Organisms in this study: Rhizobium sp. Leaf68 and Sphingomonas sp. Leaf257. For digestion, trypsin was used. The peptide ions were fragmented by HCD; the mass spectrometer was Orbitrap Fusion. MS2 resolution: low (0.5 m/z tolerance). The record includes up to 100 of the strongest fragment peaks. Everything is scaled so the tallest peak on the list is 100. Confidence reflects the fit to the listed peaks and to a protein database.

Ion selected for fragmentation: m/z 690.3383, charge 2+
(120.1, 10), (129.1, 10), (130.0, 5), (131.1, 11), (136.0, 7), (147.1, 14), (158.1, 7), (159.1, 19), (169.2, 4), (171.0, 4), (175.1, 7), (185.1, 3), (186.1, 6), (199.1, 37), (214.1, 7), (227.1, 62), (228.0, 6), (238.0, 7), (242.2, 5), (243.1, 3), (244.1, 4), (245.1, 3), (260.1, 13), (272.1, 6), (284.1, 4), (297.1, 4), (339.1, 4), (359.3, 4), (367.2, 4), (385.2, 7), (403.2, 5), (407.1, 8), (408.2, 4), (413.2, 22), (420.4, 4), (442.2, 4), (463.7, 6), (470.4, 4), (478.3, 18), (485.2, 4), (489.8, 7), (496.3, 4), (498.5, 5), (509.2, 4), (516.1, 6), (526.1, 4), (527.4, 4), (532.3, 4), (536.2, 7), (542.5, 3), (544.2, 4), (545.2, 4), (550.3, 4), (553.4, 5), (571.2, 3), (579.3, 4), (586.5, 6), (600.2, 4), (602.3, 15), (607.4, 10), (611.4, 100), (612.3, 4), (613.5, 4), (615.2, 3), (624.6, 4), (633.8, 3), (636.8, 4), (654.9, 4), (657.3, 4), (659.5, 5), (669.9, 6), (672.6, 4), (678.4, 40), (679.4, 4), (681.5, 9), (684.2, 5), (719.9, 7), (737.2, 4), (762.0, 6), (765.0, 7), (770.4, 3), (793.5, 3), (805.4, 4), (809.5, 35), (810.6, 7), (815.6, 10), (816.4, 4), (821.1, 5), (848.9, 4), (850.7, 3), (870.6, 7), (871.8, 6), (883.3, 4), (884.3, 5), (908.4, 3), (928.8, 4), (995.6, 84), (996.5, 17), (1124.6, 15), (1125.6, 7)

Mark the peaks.
y1+ +K (147.1); y2+ +L (260.1); y4+ +AF (478.3); y5+ +E (607.4); y6+ +A (678.4); y7+ +M (809.5); y8+ +W (995.6); y9+ +E (1124.6); y10++ +P (611.4); b4+ (385.2); b5+ +W (571.2); y1-H2O+ (129.1); y2-H2O+ (242.2); y10-H2O++ (602.3); b4-H2O+ (367.2); a2+ (131.1); parent-H2O++ (681.5); immonium F (120.1); y6+ isotope (679.4); y7+ isotope (810.6); y8+ isotope (996.5); y9+ isotope (1125.6)

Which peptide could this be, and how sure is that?
GTPEWMAEAFLK
Confidence: 99%
Could also be: -

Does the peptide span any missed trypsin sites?
None present.

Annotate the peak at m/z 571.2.
m/z 571.2, ion b5+, the first 5 residues (GTPEW), charge 1+.